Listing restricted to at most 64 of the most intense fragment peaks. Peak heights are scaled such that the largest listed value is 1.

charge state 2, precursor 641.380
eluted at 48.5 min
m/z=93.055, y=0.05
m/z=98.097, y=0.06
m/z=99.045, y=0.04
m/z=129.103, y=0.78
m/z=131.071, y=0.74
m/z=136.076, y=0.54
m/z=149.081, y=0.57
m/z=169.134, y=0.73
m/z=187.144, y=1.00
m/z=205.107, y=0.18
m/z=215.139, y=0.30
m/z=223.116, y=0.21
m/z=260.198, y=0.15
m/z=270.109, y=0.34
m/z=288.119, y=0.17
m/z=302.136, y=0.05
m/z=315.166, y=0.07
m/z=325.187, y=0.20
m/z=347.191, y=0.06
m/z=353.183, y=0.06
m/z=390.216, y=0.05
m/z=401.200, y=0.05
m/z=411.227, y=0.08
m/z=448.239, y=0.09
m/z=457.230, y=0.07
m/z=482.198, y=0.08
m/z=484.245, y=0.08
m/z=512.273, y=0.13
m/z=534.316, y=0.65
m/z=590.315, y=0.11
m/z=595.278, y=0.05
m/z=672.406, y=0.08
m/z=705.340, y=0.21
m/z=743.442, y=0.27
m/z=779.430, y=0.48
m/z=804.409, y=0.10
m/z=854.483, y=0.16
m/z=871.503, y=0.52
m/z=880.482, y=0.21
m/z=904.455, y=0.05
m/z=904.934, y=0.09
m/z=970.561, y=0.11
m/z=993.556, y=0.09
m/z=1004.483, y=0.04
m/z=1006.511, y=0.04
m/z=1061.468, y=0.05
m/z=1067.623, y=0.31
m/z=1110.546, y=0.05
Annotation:
260.198,y2+
672.406,y6+
743.442,y7+
871.503,y8+
970.561,y9+
1067.623,y10+
534.316,y10++
215.139,b2+
129.103,y1-H2O+
854.483,y8-NH3+
187.144,a2+
325.187,int. PVQ
Rank 1: TIPVQANNAILK, high, 99%
Matched intensity: 43%
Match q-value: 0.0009
Protein's organism: Plasmodium falciparum
Measured neutral mass: 1280.745 Da
Stretches of unproven order: T1-I2, N7-I10, L11-K12

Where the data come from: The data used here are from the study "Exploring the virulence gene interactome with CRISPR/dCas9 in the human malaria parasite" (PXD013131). The origin of the sample is Plasmodium falciparum 3D7. Sample details: strain: 3D7. Protease for the digest: trypsin. How were the spectra acquired? On Q Exactive HF-X, using HCD.